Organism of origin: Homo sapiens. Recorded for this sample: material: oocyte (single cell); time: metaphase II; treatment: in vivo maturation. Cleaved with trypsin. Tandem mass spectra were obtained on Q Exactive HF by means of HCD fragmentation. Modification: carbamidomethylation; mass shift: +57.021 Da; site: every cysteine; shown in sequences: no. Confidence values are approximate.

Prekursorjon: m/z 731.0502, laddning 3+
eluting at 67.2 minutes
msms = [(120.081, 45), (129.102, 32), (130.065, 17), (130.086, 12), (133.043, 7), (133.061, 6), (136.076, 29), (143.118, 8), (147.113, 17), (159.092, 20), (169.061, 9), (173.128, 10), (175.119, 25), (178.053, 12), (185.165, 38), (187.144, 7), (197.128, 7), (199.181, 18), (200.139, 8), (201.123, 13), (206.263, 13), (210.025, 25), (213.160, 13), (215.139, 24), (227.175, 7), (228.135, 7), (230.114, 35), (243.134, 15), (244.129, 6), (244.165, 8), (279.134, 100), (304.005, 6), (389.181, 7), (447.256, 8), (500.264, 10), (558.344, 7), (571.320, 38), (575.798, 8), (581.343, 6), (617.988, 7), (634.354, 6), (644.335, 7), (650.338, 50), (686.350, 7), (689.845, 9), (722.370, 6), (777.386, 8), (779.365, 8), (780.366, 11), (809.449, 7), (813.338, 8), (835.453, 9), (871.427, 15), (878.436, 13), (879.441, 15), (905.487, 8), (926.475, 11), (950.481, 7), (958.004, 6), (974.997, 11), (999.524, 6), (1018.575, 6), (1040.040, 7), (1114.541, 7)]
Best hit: ELPPGVEELLN(+0.98)KGQDPLADR
Certainty: highly likely, 90%
Alternative assignments: -
Mods: deamidation on N11
Molecular formula: C95H155N25O34
Explained intensity: 25%
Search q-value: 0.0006
Protein match: Major vault protein (MVP, Q14764)
Stretches of unproven order: E1-L2, P4-E7, E8-L10, G13-Q14, P16-D19
Marked peaks: 175.119: y1; 215.139: a2; 243.134: b2; 500.264: y9²⁺; 571.320: y5; 617.988: y17³⁺; 650.338: y18³⁺; 686.350: y6; 722.370: b7; 871.427: y8; 926.475: y17²⁺; 974.997: y18²⁺; 999.524: y9; 1114.541: y10